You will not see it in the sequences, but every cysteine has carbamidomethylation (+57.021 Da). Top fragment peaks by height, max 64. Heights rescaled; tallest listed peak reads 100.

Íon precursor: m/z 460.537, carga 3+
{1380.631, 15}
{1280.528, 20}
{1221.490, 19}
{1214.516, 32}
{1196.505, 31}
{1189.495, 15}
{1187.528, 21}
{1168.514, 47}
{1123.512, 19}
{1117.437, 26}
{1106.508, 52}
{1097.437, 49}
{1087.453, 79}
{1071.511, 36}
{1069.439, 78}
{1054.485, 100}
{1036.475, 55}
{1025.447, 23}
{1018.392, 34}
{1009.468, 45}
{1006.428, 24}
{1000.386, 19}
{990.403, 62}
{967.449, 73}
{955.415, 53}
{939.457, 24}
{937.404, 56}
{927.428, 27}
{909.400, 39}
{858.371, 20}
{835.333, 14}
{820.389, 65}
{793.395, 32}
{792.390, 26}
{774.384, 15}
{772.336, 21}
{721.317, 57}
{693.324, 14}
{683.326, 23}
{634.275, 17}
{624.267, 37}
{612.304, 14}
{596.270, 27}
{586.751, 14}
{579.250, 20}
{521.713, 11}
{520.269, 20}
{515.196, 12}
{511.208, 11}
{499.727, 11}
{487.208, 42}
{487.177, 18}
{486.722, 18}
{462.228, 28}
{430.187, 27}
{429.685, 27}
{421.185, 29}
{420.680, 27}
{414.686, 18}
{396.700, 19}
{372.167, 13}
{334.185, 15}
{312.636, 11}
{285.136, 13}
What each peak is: y9 (1280.53), b3 (334.19), b4 (520.27), b5 (683.33), b6 (820.39), b7 (967.45), b8 (1054.49), b9 (1214.52), b8-18 (1036.48), b9-18 (1196.51), a6 (792.39), a7 (939.46), internal-HFS (372.17), internal-HWY (487.21), internal-HWYH (624.27), internal-WYHF (634.28), internal-PHWYH (721.32)
Sequences that fit:
  VPHWYHFSCF [99%]
Molecular formula: C68H82N16O14S
Monoisotopic mass: 1378.5917 Da
Share of listed intensity explained: 33%
Bond coverage: 8 of 9
Protein match: Poly [ADP-ribose] polymerase 1 (Parp1, P11103)
Residues: 48-57
Organism: Mus musculus
Precursor neutral mass: 1378.589 Da
Order not fixed by the main ion series: P2-H3

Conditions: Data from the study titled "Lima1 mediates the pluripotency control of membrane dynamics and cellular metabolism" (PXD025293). This sample is of Mus musculus origin. The sample: treatment: proximity-dependent biotinylation of Lima1 interactors; extract: anti-biotin antibody enrichment of biotinylated peptides. The sample was digested using trypsin. For these measurements the instrument was timsTOF Pro. Note that fragments of known charge are reported as if singly charged.